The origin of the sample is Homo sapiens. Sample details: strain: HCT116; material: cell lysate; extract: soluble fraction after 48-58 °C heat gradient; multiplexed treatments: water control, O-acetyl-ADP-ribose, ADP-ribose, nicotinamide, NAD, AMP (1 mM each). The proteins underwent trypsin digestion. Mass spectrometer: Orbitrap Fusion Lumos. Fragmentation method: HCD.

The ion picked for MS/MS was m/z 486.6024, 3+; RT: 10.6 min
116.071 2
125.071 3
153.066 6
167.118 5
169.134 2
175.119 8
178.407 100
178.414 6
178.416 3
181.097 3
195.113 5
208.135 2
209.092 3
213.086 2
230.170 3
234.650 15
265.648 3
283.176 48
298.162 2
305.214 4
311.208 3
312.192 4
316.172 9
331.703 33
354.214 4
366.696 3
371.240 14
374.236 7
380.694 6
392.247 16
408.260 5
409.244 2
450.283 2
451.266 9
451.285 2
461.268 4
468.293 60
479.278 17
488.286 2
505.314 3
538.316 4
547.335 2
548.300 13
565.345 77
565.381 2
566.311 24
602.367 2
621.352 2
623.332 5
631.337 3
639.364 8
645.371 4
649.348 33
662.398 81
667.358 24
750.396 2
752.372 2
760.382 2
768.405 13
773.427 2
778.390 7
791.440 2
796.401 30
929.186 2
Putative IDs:
  (+304.21)-SSSTEPPPPVR: confident
Precursor mass error: +0.5 ppm | Explained intensity: 73% | Backbone bonds with an ion: 9 of 10 | Measured neutral mass: 1456.785 Da | Order not shown by the fragments: P9-V10
Peaks accounted for: {"167.118": "internal-PP-28", "175.119": "y1", "195.113": "internal-PP", "234.650": "y4(2+)", "283.176": "y5(2+)", "305.214": "whole tag", "331.703": "y6(2+)", "354.214": "y3-17", "371.240": "y3", "392.247": "b1", "450.283": "y4-18", "451.266": "y4-17", "451.285": "a2", "461.268": "b2-18", "468.293": "y4", "479.278": "b2", "488.286": "internal-PPPPV", "538.316": "a3", "548.300": "b3-18", "565.345": "y5", "566.311": "b3", "639.364": "a4", "645.371": "y6-17", "649.348": "b4-18", "662.398": "y6", "667.358": "b4", "768.405": "a5", "773.427": "y7-18", "778.390": "b5-18", "791.440": "y7", "796.401": "b5"}